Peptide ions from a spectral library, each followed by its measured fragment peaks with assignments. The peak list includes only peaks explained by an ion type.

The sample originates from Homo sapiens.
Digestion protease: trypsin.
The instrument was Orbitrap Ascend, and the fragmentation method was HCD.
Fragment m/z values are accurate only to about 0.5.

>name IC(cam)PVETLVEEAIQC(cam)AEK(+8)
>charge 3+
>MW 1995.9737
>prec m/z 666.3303
1. '155.03' '1345' "y1"
2. '246.11' '1039' "a2"
3. '266.14' '1189' "y2-H2O"
4. '274.13' '3960' "b2"
5. '284.13' '1457' "y2"
6. '355.12' '1816' "y3"
7. '456.72' '2815' "b8++"
8. '470.20' '2189' "b4"
9. '512.29' '1134' "b9-H2O++"
10. '515.21' '8671' "y4"
11. '521.25' '1146' "b9++"
12. '599.31' '1504' "b5"
13. '625.33' '3012' "y5-H2O"
14. '626.27' '4487' "y5-NH3"
15. '643.34' '8900' "y5"
16. '682.35' '6362' "b6-H2O"
17. '700.38' '7055' "b6"
18. '756.42' '9521' "y6"
19. '757.39' '1047' "y6 13C"
20. '785.46' '1145' "a7"
21. '795.44' '4082' "b7-H2O"
22. '813.49' '7328' "b7"
23. '827.47' '9638' "y7"
24. '912.50' '2795' "b8"
25. '938.45' '1802' "y8-H2O"
26. '956.49' '7636' "y8"
27. '1041.54' '1053' "b9"
28. '1067.48' '1759' "y9-H2O"
29. '1085.49' '9999' "y9"
30. '1086.51' '1083' "y9 13C"
31. '1184.57' '3571' "y10"
Confidence in the match: 99%

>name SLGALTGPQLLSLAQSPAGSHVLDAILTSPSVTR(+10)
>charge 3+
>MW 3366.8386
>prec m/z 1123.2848
1. '258.08' '5933' "b3"
2. '329.10' '5954' "b4"
3. '385.24' '5044' "y3"
4. '525.29' '5515' "b6-H2O"
5. '656.43' '7085' "y6"
6. '757.36' '5074' "y7"
7. '870.56' '4841' "y8"
8. '915.85' '9676' "y18++"
9. '925.41' '3680' "b20++"
10. '1024.05' '3823' "y20++"
11. '1054.59' '7429' "y10"
12. '1055.66' '4518' "y10 13C"
13. '1058.84' '6832' "y21++"
14. '1158.97' '9999' "y23++"
15. '1215.79' '7366' "y24++"
16. '1282.76' '6747' "y12"
17. '1413.15' '8677' "y28++"
18. '1463.81' '7123' "y29++"
Confidence in the match: 99%

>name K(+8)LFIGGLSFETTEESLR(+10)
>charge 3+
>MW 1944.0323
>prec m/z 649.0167
1. '185.07' '1427' "y1"
2. '233.17' '9999' "b2-NH3"
3. '385.14' '1288' "y3"
4. '497.30' '1054' "y4-NH3"
5. '514.30' '1929' "y4"
6. '624.43' '832' "b6"
7. '643.37' '1657' "y5"
8. '737.50' '1229' "b7"
9. '744.41' '2633' "y6"
10. '824.53' '1404' "b8"
11. '845.40' '3564' "y7"
12. '971.61' '865' "b9"
13. '974.53' '1124' "y8"
14. '1100.61' '808' "b10"
15. '1103.51' '874' "y9-H2O"
Confidence in the match: 99%

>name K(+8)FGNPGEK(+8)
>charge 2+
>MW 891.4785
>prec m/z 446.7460
1. '120.06' '1296' "imm(F)"
2. '137.14' '8510' "y1-H2O"
3. '155.12' '3065' "y1"
4. '284.09' '3654' "y2 or b2"
5. '341.14' '987' "y3 or b3"
6. '420.19' '1551' "y4-H2O"
7. '609.32' '6653' "y6"
8. '738.41' '1167' "b7"
9. '756.38' '9999' "y7"
10. '757.27' '1226' "y7 13C"
Confidence in the match: 99%